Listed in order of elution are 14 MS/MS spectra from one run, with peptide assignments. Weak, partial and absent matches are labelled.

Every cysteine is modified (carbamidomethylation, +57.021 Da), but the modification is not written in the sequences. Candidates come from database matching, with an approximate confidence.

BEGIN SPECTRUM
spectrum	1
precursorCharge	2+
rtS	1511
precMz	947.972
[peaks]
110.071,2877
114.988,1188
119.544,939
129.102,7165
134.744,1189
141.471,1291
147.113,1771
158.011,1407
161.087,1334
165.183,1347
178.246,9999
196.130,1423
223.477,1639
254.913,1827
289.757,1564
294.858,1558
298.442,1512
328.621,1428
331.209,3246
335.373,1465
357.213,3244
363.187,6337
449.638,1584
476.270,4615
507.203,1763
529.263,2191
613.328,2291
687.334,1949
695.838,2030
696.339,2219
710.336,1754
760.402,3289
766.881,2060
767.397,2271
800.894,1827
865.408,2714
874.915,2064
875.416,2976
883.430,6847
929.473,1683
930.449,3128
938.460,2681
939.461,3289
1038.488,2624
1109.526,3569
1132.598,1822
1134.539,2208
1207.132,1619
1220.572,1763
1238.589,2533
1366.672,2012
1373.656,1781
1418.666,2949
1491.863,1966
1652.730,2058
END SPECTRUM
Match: KIDGDKQAYDFHLSEK via the M+1 peak
Certainty: 0.99
Ions assigned: 110.07 [H immonium], 129.10 [y1-18], 147.11 [y1], 357.21 [b3], 363.19 [y3], 476.27 [y4], 529.26 [b5], 613.33 [y5], 760.40 [y6], 767.40 [b7-18], 800.89 [b14-18(2+)], 865.41 [b15-18(2+)], 874.92 [y15-17(2+)], 875.42 [y7], 883.43 [y15(2+)], 938.46 [prec-18(2+)], 1038.49 [y8], 1109.53 [y9], 1134.54 [b10], 1220.57 [y10-17], 1418.67 [b12], 1652.73 [y14]

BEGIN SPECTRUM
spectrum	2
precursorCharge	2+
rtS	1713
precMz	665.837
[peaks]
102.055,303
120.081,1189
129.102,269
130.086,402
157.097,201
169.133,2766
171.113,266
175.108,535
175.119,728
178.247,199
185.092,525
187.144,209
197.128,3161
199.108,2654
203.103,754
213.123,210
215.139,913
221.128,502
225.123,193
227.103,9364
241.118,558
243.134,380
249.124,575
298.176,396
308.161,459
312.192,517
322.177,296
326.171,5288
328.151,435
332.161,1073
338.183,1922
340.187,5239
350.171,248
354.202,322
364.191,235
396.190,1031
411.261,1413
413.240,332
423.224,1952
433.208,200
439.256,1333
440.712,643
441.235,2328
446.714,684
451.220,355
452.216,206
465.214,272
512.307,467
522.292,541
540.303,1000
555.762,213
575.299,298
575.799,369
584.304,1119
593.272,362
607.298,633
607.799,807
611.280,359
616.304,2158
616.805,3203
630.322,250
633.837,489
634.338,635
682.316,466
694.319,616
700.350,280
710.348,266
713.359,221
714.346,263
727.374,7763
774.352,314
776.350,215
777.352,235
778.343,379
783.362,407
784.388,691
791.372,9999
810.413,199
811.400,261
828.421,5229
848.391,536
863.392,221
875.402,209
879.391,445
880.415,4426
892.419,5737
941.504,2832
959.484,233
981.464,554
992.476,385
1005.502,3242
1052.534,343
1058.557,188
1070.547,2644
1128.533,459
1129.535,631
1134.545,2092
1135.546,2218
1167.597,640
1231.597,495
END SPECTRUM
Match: VPEITPTQE[Methyl]M[Oxidation]R
Certainty: 0.90
Ions assigned: 102.06 [E immonium], 169.13 [a2], 175.12 [y1], 197.13 [b2], 298.18 [a3], 308.16 [b3-18], 312.19 [int(ITP)], 322.18 [int(PEI-18)], 326.17 [b3], 340.19 [int(PEI)], 364.19 [y6-64(2+)], 396.19 [y6(2+)], 411.26 [a4], 413.24 [int(ITPT)], 439.26 [b4], 441.24 [int(PEIT)], 446.71 [y7(2+)], 465.21 [y3], 512.31 [a5], 522.29 [b5-18], 540.30 [b5], 584.30 [y10-64(2+)], 593.27 [y4], 607.30 [y10-18(2+)], 607.80 [y10-18(2+) 13C], 616.30 [y10(2+)], 616.81 [y10(2+) 13C], 630.32 [y5-64], 633.84 [prec-64(2+)], 634.34 [prec-64(2+) 13C], 694.32 [y5], 727.37 [y6-64], 774.35 [y6-17], 791.37 [y6], 828.42 [y7-64], 892.42 [y7], 941.50 [y8-64], 1005.50 [y8], 1070.55 [y9-64], 1134.55 [y9], 1135.55 [y9 13C], 1167.60 [y10-64], 1231.60 [y10]

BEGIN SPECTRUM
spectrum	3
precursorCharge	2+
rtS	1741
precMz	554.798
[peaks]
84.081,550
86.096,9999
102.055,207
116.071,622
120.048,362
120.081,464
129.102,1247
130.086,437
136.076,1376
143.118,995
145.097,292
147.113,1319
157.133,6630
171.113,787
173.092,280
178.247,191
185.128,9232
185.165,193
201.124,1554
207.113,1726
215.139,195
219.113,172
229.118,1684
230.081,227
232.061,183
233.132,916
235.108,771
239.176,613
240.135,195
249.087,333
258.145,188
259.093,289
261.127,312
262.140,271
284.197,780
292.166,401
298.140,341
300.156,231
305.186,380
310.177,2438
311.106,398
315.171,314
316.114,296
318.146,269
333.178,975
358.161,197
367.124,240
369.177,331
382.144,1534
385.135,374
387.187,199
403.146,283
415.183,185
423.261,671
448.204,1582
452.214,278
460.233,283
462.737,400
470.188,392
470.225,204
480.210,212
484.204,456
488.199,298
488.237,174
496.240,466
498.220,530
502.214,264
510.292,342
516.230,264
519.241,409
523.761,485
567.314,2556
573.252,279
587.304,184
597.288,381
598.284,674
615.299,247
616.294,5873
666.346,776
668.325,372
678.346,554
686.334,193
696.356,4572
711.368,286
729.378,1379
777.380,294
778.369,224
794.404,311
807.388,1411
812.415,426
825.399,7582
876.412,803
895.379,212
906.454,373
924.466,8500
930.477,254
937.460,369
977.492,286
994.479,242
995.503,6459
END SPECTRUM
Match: IAVEEGSIYK
Certainty: 0.99
Ions assigned: 84.08 [K-17 immonium], 86.10 [L/I immonium], 102.06 [E immonium], 129.10 [y1-18], 130.09 [y1-17], 136.08 [Y immonium], 143.12 [int(AV-28)], 147.11 [y1], 157.13 [a2], 171.11 [int(AV)], 185.13 [b2], 201.12 [int(SI)], 229.12 [int(VE)], 240.14 [int(GSI-18)], 258.15 [int(GSI)], 259.09 [int(EE)], 284.20 [b3], 292.17 [y2-18], 300.16 [int(AVE)], 310.18 [y2], 316.11 [int(EEG)], 358.16 [int(VEE)], 387.19 [int(EGSI)], 403.15 [int(EEGS)], 415.18 [int(VEEG)], 423.26 [y3], 462.74 [y8(2+)], 510.29 [y4], 567.31 [y5], 668.33 [b7-18], 678.35 [y6-18], 686.33 [b7], 696.36 [y6], 807.39 [y7-18], 825.40 [y7], 906.45 [y8-18], 924.47 [y8], 977.49 [y9-18], 995.50 [y9]

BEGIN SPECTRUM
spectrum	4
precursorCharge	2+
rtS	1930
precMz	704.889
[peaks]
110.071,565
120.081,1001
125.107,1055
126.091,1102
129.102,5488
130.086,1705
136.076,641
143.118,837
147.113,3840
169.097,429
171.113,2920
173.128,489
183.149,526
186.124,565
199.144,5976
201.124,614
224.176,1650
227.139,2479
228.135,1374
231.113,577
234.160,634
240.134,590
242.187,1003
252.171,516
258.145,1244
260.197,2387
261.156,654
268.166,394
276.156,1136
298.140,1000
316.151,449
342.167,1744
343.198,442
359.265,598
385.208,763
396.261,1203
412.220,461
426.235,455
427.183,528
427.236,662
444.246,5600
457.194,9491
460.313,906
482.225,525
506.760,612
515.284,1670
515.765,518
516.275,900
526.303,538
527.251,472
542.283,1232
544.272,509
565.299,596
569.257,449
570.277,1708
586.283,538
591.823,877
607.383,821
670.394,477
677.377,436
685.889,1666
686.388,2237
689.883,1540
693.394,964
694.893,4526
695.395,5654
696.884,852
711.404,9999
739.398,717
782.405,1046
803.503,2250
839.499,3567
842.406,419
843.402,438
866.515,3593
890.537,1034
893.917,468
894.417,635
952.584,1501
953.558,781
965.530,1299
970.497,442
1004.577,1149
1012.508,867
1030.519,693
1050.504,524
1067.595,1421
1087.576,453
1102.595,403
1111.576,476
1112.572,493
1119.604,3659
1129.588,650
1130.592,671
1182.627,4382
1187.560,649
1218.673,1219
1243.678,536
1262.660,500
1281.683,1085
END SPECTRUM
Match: [Delta:H(2)C(2)]-SLDDIKPVAPAEK
Certainty: 0.85
Other candidates: none of these 0.15
Ions assigned: 129.10 [y1-18], 130.09 [y1-17], 143.12 [int(VA-28)], 147.11 [y1], 169.10 [int(AP)], 171.11 [int(VA)], 199.14 [a2], 227.14 [b2], 240.13 [int(APA)], 242.19 [int(IK)], 258.15 [y2-18], 268.17 [int(PVA)], 276.16 [y2], 298.14 [int(PAE)], 342.17 [b3], 396.26 [int(KPVA)], 426.24 [y4-18], 444.25 [y4], 457.19 [b4], 515.28 [y5], 542.28 [a5], 565.30 [int(PVAPAE)], 570.28 [b5], 591.82 [y11(2+)], 693.39 [y7-18], 711.40 [y7], 839.50 [y8], 952.58 [y9], 965.53 [b9], 1262.66 [b12]

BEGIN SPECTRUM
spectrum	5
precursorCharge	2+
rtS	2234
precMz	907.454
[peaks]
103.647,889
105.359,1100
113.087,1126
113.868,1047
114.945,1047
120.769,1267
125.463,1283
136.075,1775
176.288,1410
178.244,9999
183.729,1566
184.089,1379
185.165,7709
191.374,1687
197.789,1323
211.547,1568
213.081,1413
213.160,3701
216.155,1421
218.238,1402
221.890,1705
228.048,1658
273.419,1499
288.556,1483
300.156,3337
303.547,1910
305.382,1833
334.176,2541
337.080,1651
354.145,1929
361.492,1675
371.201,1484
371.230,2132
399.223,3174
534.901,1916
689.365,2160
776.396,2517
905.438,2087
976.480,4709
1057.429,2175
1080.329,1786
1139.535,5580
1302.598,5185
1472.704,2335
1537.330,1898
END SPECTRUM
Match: VIEGLYYAESHE[Methyl]YVK
Certainty: 0.85
Other candidates: none of these 0.15
Ions assigned: 136.08 [Y immonium], 185.17 [a2], 213.16 [b2], 300.16 [int(IEG)], 334.18 [int(GLY)], 371.23 [a4], 399.22 [b4], 689.37 [y5], 776.40 [y6], 905.44 [y7], 976.48 [y8], 1139.54 [y9], 1302.60 [y10], 1472.70 [y12]

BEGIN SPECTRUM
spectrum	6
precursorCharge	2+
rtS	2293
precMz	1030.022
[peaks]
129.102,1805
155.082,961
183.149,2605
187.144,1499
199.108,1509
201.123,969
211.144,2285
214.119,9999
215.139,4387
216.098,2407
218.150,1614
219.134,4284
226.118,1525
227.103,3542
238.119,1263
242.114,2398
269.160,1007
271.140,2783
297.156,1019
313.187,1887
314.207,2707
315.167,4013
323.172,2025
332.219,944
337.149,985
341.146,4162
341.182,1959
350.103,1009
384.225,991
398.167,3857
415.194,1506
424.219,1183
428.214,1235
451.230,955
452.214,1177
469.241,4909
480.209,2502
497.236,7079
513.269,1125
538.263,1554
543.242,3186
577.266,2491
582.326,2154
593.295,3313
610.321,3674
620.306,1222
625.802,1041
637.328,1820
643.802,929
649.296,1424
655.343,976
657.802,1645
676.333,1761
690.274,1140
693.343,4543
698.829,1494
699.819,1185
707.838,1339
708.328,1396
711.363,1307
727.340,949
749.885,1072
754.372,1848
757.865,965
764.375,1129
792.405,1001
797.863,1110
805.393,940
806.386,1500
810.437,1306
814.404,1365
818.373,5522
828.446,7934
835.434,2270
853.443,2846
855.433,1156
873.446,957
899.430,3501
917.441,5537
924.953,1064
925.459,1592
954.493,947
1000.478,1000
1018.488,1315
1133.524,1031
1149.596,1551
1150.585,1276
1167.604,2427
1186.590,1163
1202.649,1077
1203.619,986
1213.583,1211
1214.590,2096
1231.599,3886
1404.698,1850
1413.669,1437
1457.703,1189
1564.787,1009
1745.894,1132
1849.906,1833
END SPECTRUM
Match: VNTPGSVSDM[Oxidation]KVPENGVLTV
Certainty: 0.90
Ions assigned: 201.12 [y2-18], 214.12 [b2], 219.13 [y2], 242.11 [int(PGS)], 271.14 [int(NGV)], 297.16 [b3-18], 314.21 [y3-18], 315.17 [b3], 332.22 [y3], 341.15 [int(PEN)], 341.18 [int(PGSV)], 350.10 [int(SDM[Oxidation])], 384.23 [int(NGVL)], 398.17 [int(PENG)], 428.21 [int(PGSVS)], 451.23 [b5-18], 452.21 [b5-17], 469.24 [b5], 497.24 [int(PENGV)], 538.26 [b6-18], 543.24 [int(PGSVSD)], 610.32 [int(PENGVL)], 637.33 [b7-18], 655.34 [b7], 810.44 [y8-18], 828.45 [y8], 1167.60 [b12-64], 1202.65 [y11], 1213.58 [b12-18], 1231.60 [b12], 1404.70 [y13], 1457.70 [b14]

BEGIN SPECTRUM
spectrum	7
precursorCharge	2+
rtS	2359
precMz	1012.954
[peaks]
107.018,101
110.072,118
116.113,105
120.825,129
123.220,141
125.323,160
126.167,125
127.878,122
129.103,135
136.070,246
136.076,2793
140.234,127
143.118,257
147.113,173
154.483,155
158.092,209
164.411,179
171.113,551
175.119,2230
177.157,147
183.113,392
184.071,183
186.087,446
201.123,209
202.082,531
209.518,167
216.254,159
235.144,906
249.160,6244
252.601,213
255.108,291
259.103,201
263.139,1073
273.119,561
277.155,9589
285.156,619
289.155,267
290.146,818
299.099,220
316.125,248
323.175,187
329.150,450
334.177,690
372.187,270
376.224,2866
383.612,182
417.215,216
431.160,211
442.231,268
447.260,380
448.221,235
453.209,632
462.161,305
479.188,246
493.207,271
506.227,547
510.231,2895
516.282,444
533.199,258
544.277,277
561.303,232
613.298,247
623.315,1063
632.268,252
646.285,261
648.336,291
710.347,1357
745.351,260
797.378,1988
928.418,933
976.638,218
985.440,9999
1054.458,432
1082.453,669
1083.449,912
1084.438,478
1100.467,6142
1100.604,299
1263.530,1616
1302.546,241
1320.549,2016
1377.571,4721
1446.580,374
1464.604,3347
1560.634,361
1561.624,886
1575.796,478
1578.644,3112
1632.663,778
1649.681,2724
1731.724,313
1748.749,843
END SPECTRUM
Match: IYVANSGGYN[Deamidated]GMSSLGYDR
Certainty: 0.99
Ions assigned: 136.08 [Y immonium], 143.12 [int(VA-28)], 158.09 [y1-17], 171.11 [int(VA)], 175.12 [y1], 183.11 [int(SL-18)], 184.07 [int(NS-18)], 186.09 [int(AN)], 201.12 [int(SL)], 202.08 [int(NS)], 235.14 [int(YV-28)], 249.16 [a2], 259.10 [int(NSG)], 263.14 [int(YV)], 273.12 [y2-17], 277.16 [b2], 285.16 [int(VAN)], 290.15 [y2], 316.13 [int(NSGG)], 334.18 [int(YVA)], 372.19 [int(VANS)], 376.22 [b3], 447.26 [b4], 448.22 [int(YVAN)], 453.21 [y3], 493.21 [y4-17], 510.23 [y4], 544.28 [b5-17], 561.30 [b5], 623.32 [y5], 632.27 [y11(2+)], 648.34 [b6], 710.35 [y6], 745.35 [b8-17], 797.38 [y7], 928.42 [y8], 985.44 [y9], 1082.45 [y10-18], 1083.45 [y10-17], 1100.47 [y10], 1263.53 [y11], 1302.55 [y12-18], 1320.55 [y12], 1377.57 [y13], 1464.60 [y14], 1560.63 [y15-18], 1561.62 [y15-17], 1578.64 [y15], 1632.66 [y16-17], 1649.68 [y16], 1731.72 [y17-17], 1748.75 [y17]

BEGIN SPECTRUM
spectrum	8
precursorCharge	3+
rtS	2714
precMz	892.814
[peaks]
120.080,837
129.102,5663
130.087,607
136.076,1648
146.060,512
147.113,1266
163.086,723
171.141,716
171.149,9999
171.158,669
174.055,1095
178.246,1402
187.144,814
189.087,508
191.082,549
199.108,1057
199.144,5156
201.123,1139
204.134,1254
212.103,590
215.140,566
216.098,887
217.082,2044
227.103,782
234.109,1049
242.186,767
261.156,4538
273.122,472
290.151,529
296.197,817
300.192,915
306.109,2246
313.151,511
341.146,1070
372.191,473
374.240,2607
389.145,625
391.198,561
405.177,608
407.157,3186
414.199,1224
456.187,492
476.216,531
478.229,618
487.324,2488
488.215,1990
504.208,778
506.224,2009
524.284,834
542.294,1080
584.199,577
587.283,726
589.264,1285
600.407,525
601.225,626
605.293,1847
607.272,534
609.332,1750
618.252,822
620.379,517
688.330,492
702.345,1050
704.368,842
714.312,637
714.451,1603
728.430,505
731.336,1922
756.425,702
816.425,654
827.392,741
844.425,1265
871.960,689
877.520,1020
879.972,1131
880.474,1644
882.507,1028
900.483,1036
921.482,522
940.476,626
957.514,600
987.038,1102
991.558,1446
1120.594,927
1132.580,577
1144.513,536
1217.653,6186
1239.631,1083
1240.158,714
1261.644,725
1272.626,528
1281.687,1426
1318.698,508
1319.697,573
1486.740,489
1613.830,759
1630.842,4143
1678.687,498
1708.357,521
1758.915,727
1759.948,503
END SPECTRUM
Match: VVTDW[Trp->Kynurenin]VTIKPNTTPENYNILIGGK
Certainty: 0.85
Other candidates: none of these 0.15
Ions assigned: 129.10 [y1-18], 130.09 [y1-17], 136.08 [Y immonium], 147.11 [y1], 171.15 [a2], 187.14 [int(TI-28)], 189.09 [int(TD-28)], 199.11 [int(TP)], 199.14 [b2], 201.12 [int(VT)], 204.13 [y2], 212.10 [int(PN)], 215.14 [int(TI)], 216.10 [int(NT)], 217.08 [int(TD)], 227.10 [int(PE)], 242.19 [int(IK)], 261.16 [y3], 290.15 [int(W[Trp->Kynurenin]V)], 300.19 [b3], 306.11 [int(DW[Trp->Kynurenin])], 313.15 [int(PNT)], 341.15 [int(PEN)], 374.24 [y4], 389.15 [int(TDW[Trp->Kynurenin]-18)], 391.20 [int(W[Trp->Kynurenin]VT)], 405.18 [int(DW[Trp->Kynurenin]V)], 407.16 [int(TDW[Trp->Kynurenin])], 414.20 [int(PNTT)], 487.32 [y5], 504.21 [int(PENY)], 506.22 [int(VTDW[Trp->Kynurenin])], 587.28 [b5-18], 600.41 [y6], 605.29 [b5], 609.33 [y11(2+)], 618.25 [int(PENYN)], 704.37 [b6], 714.45 [y7], 731.34 [int(PENYNI)], 877.52 [y8], 879.97 [y16(2+)], 880.47 [y16(2+) 13C], 900.48 [b8-18], 987.04 [y18(2+)], 991.56 [y9], 1120.59 [y10], 1217.65 [y11], 1318.70 [y12], 1319.70 [y12 13C], 1613.83 [y15-17], 1630.84 [y15]

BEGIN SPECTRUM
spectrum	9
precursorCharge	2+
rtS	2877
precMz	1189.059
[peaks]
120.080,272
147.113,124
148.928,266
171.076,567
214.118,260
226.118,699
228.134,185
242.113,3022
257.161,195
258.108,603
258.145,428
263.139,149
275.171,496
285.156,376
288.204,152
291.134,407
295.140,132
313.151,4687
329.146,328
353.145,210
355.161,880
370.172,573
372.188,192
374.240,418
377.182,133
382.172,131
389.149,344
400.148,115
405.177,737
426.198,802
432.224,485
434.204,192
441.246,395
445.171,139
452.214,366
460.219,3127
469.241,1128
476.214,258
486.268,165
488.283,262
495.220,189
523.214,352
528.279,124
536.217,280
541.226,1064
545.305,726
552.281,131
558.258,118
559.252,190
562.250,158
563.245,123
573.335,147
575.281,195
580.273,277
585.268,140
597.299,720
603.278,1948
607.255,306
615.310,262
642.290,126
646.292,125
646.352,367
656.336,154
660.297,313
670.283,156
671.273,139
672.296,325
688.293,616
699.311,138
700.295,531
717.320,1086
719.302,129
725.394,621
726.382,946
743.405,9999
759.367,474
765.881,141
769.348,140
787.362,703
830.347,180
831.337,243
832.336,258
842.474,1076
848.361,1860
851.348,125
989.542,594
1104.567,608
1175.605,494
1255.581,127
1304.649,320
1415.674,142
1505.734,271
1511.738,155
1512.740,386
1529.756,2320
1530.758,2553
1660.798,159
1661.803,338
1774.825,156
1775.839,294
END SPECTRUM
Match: S[Dehydrated]GVTFENMPQEADFVPTGNVQK
Certainty: 0.70
Other candidates: SGVT[Dehydrated]FENMPQEADFVPTGNVQK 0.10; SGVTFE[Dehydrated]NMPQEADFVPTGNVQK 0.10; none of these 0.10
Localization is not certain.
Ions assigned, assuming the first: 120.08 [F immonium], 147.11 [y1], 214.12 [int(NV)], 226.12 [b3], 228.13 [int(VQ)], 257.16 [y2-18], 258.11 [int(QE)], 258.15 [y2-17], 275.17 [y2], 329.15 [int(QEA)], 355.16 [int(PQE)], 370.17 [int(PTGN)], 372.19 [int(TGNV)], 374.24 [y3], 426.20 [int(PQEA)], 469.24 [int(PTGNV)], 488.28 [y4], 528.28 [y5-17], 541.23 [int(PQEAD)], 545.31 [y5], 575.28 [a6], 585.27 [b6-18], 597.30 [int(PTGNVQ)], 603.28 [b6], 646.35 [y6], 688.29 [int(PQEADF)], 699.31 [b7-18], 700.30 [b7-17], 717.32 [b7], 725.39 [y7-18], 726.38 [y7-17], 743.41 [y7], 830.35 [b8-18], 831.34 [b8-17], 832.34 [b8-17 13C], 842.47 [y8], 848.36 [b8], 989.54 [y9], 1104.57 [y10], 1175.61 [y11], 1304.65 [y12], 1415.67 [y13-17], 1511.74 [y14-18], 1512.74 [y14-17], 1529.76 [y14], 1530.76 [y14 13C], 1660.80 [y15]

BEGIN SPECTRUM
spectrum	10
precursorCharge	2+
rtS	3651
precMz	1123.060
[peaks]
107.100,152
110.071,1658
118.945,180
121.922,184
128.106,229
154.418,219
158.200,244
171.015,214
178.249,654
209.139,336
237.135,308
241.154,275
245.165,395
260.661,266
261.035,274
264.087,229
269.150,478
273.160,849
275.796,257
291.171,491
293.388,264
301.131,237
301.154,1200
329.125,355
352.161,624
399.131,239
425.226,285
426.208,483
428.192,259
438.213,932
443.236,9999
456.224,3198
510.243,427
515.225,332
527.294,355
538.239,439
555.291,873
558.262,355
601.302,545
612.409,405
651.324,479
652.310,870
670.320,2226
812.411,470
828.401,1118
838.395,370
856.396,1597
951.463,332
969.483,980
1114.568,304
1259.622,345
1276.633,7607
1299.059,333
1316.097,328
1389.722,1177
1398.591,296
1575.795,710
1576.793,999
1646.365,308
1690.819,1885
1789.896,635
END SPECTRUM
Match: [Acetyl]-LYHVDWIPTMYLIDPNGR
Certainty: 0.35
Other candidates: none of these 0.65
Ions assigned: 110.07 [H immonium], 128.11 [a1], 209.14 [int(HV-28)], 237.14 [int(HV)], 291.17 [a2], 301.13 [int(YH)], 301.15 [b2-18], 352.16 [int(HVD)], 425.23 [y4-18], 426.21 [y4-17], 438.21 [b3-18], 443.24 [y4], 456.22 [b3], 515.23 [int(YHVD)], 527.29 [a4], 538.24 [int(HVDW)], 555.29 [b4], 558.26 [y5], 652.31 [b5-18], 670.32 [b5], 828.40 [a6], 838.40 [b6-18], 856.40 [b6], 951.46 [b7-18], 969.48 [b7], 1276.63 [y11], 1389.72 [y12], 1575.80 [y13], 1576.79 [y13 13C], 1690.82 [y14], 1789.90 [y15]

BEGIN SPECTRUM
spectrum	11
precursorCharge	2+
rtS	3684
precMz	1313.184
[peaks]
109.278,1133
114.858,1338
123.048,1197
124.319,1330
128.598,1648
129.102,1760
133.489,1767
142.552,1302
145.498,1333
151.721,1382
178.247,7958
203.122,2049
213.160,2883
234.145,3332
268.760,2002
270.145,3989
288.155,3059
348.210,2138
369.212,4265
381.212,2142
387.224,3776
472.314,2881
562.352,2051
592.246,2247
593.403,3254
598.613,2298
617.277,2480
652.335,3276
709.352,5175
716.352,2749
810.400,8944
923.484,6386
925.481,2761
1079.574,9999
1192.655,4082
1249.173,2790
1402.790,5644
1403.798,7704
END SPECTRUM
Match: IVSSLVDDVMMPIIGMLTGGVDFSK via the M+1 peak
Certainty: 0.90
Ions assigned: 129.10 [y1-18], 213.16 [b2], 234.15 [y2], 270.15 [int(SSL-18)], 288.16 [int(SSL)], 369.21 [b4-18], 381.21 [y3], 387.22 [b4], 652.34 [y6], 709.35 [y7], 810.40 [y8], 923.48 [y9]

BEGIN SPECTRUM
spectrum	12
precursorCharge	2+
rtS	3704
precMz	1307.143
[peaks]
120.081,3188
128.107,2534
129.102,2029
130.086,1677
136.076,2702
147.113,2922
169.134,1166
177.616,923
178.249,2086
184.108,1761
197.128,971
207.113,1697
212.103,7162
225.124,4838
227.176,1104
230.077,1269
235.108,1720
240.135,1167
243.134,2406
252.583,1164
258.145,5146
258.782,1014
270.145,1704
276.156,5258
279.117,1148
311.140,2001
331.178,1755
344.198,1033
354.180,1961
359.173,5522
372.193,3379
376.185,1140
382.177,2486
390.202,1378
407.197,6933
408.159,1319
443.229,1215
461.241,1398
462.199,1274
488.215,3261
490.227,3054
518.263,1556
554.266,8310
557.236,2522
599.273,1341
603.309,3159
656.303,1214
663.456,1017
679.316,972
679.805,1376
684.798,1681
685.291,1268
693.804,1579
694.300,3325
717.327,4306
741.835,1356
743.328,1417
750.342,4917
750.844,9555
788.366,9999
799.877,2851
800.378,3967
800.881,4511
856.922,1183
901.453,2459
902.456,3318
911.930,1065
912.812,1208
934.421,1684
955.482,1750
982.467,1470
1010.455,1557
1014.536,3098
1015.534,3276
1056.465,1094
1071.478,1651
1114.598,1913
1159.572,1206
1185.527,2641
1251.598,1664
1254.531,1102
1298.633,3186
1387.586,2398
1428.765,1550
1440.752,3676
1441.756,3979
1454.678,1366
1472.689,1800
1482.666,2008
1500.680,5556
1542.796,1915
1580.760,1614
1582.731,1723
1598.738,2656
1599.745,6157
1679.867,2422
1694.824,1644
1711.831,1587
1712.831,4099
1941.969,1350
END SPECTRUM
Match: no peptide assigned

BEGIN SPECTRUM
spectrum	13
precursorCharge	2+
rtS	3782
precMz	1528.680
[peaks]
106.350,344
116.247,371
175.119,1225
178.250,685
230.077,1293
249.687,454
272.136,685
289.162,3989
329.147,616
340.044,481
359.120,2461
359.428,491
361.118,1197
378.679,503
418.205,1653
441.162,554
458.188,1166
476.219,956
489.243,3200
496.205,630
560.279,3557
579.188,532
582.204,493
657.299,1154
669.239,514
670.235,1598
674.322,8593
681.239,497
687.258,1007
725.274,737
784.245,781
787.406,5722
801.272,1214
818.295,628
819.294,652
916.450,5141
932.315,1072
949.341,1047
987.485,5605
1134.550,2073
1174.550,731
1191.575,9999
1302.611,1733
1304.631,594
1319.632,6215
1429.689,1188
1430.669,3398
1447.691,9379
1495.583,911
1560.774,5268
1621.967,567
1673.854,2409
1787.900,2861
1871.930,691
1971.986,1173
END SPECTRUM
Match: DNEVNDMMATM[Oxidation]NLIQQGFAEINAAENR via the M+1 peak
Certainty: 0.95
Ions assigned: 175.12 [y1], 230.08 [b2], 272.14 [y2-17], 289.16 [y2], 329.15 [int(VND)], 359.12 [b3], 361.12 [int(NDM)], 418.21 [y3], 441.16 [b4-17], 458.19 [b4], 476.22 [int(TM[Oxidation]NL)], 489.24 [y4], 560.28 [y5], 657.30 [y6-17], 670.24 [b6-17], 674.32 [y6], 687.26 [b6], 787.41 [y7], 801.27 [b7-17], 818.30 [b7], 819.29 [b7 13C], 916.45 [y8], 932.32 [b8-17], 949.34 [b8], 987.49 [y9], 1134.55 [y10], 1174.55 [y11-17], 1191.58 [y11], 1302.61 [y12-17], 1319.63 [y12], 1429.69 [y13-18], 1430.67 [y13-17], 1447.69 [y13], 1495.58 [b13], 1560.77 [y14], 1673.85 [y15], 1787.90 [y16], 1971.99 [y18-64]

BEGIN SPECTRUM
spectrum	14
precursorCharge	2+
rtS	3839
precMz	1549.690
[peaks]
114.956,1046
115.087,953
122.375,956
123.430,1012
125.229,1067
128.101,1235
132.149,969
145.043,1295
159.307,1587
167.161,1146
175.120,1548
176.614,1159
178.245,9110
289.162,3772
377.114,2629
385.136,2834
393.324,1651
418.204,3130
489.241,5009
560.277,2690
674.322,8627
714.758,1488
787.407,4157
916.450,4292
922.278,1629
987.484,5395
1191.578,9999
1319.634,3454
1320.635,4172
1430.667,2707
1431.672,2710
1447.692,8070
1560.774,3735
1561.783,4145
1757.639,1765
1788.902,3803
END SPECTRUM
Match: no confident match

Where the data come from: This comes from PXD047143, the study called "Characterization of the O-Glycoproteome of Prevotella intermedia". The biological material was derived from Prevotella intermedia ATCC 25611 = DSM 20706. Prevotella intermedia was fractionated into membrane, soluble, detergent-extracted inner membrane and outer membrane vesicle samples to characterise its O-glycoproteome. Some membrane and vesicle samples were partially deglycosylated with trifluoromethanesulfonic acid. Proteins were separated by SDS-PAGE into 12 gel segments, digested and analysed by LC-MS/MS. Recorded for this sample: strain: ATCC 25611. Digestion of the proteins employed trypsin. What were the spectra measured on? Orbitrap Fusion Lumos.